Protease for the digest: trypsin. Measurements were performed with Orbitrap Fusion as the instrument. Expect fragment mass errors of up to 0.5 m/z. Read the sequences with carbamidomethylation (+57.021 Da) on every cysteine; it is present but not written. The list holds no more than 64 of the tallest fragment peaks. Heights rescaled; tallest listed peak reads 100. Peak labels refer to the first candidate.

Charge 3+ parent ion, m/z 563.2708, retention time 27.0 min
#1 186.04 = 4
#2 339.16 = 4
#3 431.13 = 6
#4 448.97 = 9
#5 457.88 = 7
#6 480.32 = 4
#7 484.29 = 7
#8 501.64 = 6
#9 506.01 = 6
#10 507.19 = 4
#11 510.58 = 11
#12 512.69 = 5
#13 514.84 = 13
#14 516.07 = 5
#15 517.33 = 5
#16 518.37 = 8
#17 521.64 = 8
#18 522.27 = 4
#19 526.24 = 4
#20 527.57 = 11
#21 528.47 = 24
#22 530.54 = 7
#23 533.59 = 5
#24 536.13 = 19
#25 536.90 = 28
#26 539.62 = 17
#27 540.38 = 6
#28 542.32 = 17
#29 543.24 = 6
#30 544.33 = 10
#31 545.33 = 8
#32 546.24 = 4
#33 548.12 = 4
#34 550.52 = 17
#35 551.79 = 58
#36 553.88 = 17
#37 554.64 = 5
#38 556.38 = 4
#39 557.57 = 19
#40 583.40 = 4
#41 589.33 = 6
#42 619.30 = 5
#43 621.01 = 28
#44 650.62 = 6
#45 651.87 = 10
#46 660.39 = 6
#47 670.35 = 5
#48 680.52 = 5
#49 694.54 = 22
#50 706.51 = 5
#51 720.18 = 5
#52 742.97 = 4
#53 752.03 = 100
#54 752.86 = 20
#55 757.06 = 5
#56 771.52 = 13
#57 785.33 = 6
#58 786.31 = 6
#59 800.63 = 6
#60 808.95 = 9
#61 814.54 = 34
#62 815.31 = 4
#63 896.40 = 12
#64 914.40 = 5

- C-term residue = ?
  K, that is, lysine.

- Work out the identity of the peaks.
  y4 = 484.29; y5 = 583.40; y6 = 670.35; y7 = 785.33; y8 = 914.40; y10++ = 536.13; y12++ = 621.01; y13++ = 694.54; y14++ = 752.03; y15++ = 808.95; y15+++ = 539.62; b2 = 186.04; b15++ = 771.52; y8-H2O = 896.40; y8-H2O++ = 448.97; b4-NH3 = 431.13; b11-H2O++ or b5-NH3 = 544.33; precursor-H2O+++ = 557.57

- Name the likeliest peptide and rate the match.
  {"ANDM(ox)LGGVEDSVSHLK": "very strong"}

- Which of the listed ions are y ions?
  y4, y5, y6, y7, y8, y10, y12, y13, y14 and y15.

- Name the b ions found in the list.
  b2 and b15.